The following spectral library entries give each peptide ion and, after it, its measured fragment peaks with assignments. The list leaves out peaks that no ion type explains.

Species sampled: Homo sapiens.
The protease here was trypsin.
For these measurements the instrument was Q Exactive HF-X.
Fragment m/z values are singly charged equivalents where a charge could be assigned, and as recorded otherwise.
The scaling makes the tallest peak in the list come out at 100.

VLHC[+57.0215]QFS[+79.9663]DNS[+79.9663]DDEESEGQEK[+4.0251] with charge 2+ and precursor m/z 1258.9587
262.168	26	y2-H2O
350.219	100	b3
465.261	78	y4
510.247	31	b4
594.303	25	y5
638.310	54	b5
681.336	65	y6
785.381	61	b6
810.386	23	y7
939.426	42	y8
969.418	34	b8-H3PO4
1054.449	66	y9
1083.469	28	b9-H3PO4
1103.887	62	y18-H3PO4^2+
1352.548	58	y12-H3PO4
Reliability: 99%